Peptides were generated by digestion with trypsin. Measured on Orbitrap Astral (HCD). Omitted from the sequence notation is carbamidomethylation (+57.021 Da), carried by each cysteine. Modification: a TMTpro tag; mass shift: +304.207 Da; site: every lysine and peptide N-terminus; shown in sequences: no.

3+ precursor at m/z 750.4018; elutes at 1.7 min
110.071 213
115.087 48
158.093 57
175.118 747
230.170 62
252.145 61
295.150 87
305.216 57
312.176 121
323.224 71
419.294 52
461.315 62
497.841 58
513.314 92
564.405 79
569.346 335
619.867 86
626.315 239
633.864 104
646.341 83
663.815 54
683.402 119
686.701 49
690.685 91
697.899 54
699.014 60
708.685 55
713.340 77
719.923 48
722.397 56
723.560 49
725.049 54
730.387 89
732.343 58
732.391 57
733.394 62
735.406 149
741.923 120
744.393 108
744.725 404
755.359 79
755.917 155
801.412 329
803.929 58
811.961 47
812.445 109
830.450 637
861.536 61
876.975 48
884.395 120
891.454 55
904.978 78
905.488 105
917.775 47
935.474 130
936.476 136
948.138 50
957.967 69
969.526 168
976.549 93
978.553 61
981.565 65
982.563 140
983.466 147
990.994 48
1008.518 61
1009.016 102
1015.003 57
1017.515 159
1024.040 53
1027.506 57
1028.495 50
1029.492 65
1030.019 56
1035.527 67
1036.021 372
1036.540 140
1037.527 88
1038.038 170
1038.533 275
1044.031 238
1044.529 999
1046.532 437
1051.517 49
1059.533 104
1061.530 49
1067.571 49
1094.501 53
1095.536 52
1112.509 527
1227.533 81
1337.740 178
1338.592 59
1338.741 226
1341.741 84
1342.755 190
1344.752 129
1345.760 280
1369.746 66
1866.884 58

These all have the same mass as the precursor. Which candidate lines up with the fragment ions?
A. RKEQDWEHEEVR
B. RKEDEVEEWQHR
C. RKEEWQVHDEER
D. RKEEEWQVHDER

B. Match counts for b and y ions: 4 for A, 16 for B, 4 for C and 4 for D.

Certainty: secure, 99%
Assignments:
| m/z | ion |
|---|---|
| 175.12 | y1 |
| 312.18 | y2 |
| 626.32 | y4 |
| 755.36 | y5 |
| 884.40 | y6 |
| 983.47 | y7 |
| 1112.51 | y8 |
| 1227.53 | y9 |
| 461.32 | b1 |
| 569.35 | b4(2+) |
| 633.86 | b5(2+) |
| 683.40 | b6(2+) |
| 812.45 | b8(2+) |
| 905.49 | b9(2+) |
| 969.53 | b10(2+) |
| 1038.04 | b11(2+) |
| 158.09 | y1-NH3 |
| 295.15 | y2-NH3 |
| 1094.50 | y8-H2O |
| 803.93 | b8-NH3(2+) |
| 744.39 | precursor-H2O(3+) |
| 744.73 | precursor-NH3(3+) |
| 110.07 | Imm-H |
| 305.22 | intact tag |
| 1038.53 | b11(2+) iso1 |